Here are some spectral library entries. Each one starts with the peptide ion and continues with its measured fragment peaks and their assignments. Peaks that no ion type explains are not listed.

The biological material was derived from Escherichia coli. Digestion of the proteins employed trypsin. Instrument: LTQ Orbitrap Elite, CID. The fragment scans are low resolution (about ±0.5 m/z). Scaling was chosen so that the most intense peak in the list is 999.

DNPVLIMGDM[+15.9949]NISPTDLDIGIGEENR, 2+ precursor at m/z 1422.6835
- 417.98,"71" [y3]
- 604.00,"299" [y5]
- 757.37,"101" [y7-NH3]
- 774.44,"768" [y7]
- 775.33,"115" [y7 iso1]
- 783.35,"77" [b7]
- 887.39,"437" [y8]
- 888.54,"115" [y8 iso1]
- 1002.88,"243" [y18++]
- 1230.57,"260" [y11]
- 1231.66,"74" [y11 iso1]
- 1308.22,"112" [y24++]
- 1311.50,"146" [b12-H2O]
- 1313.69,"145" [y12-H2O]
- 1329.59,"379" [b12]
- 1399.63,"91" [b13-NH3]
- 1515.76,"999" [y14]
- 1516.67,"385" [y14 iso1]
- 1597.76,"78" [b15-NH3]
- 1628.80,"256" [y15]
- 1729.94,"101" [b16]
- 1889.80,"130" [y17]
Estimated probability: 95%

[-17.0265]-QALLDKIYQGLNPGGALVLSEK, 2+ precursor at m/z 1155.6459
- 363.37,"136" [y3]
- 476.48,"299" [y4]
- 524.43,"117" [b5]
- 765.40,"180" [b7]
- 873.61,"114" [y9]
- 928.61,"369" [b8]
- 929.50,"98" [b8 iso1]
- 970.62,"844" [y10]
- 1056.69,"223" [b9]
- 1057.73,"110" [b9 iso1]
- 1084.74,"569" [y11]
- 1226.89,"149" [b11]
- 1237.83,"162" [y13-NH3]
- 1254.60,"603" [y13]
- 1255.76,"201" [y13 iso1]
- 1340.62,"406" [b12]
- 1341.75,"282" [b12 iso1]
- 1365.72,"87" [y14-NH3]
- 1382.83,"202" [y14]
- 1545.81,"999" [y15]
- 1546.86,"455" [y15 iso1]
- 1551.90,"85" [b15]
- 1835.04,"215" [b18]
- 1902.18,"118" [y18]
- 1948.21,"107" [b19]
Estimated probability: 99%